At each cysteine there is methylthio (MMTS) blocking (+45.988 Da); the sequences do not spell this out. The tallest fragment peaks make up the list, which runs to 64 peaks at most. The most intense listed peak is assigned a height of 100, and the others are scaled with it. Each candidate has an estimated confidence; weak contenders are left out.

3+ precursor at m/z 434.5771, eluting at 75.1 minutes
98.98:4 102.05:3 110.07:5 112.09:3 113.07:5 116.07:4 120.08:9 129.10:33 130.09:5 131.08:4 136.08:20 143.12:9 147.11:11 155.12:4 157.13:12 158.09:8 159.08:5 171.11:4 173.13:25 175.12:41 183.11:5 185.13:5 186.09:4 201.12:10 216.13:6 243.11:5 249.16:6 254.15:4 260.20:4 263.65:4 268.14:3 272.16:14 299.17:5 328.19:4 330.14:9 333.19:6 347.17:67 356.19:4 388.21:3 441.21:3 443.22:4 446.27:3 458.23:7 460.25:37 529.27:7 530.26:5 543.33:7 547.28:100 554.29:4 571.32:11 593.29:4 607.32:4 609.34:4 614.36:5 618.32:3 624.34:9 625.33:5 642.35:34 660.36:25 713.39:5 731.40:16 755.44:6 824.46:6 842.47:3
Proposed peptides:
- SKGQGLALSLGDR 0.90
- KSGQGLALSLGDR 0.10
Two adjacent residues could be the other way round.
Modified residues: none; Chemical formula: C54H96N18O19; Bonds covered: 8 of 12; Protein's organism: Saccharomyces cerevisiae; Neutral mass: 1300.709 Da; Order not fixed by the main ion series: S1-K2, G3-G5, G11-D12
Fragment matches (top candidate): 112.09 R-NH3 immonium; 143.12 internal-GL-CO; 157.13 internal-LA-CO; 158.09 y1-NH3+; 171.11 internal-GL; 173.13 internal-LS-CO; 175.12 y1+; 183.11 internal-LS-H2O; 185.13 internal-LA; 186.09 internal-GQ; 201.12 internal-LS; 216.13 b2+; 243.11 internal-GQG; 299.17 internal-QGL; 330.14 y3-NH3+; 347.17 y3+; 356.19 internal-GQGL; 441.21 b5-NH3+; 443.22 y4-NH3+; 458.23 b5+; 460.25 y4+; 529.27 y5-H2O+; 530.26 y5-NH3+; 547.28 y5+; 554.29 b6-NH3+; 571.32 b6+; 614.36 a7+; 624.34 b7-H2O+; 625.33 b7-NH3+; 642.35 b7+; 660.36 y6+; 713.39 y7-H2O+; 731.40 y7+; 755.44 b8+; 824.46 b9-H2O+; 842.47 b9+

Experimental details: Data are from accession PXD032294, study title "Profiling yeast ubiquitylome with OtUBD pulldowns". The sample was sourced from Saccharomyces cerevisiae. Experimental condition: material: whole cell lysate, affinity pulldown eluate; medium: YPD; time: mid-exponential phase. Proteins were proteolysed with trypsin. The measurements were made on Q Exactive.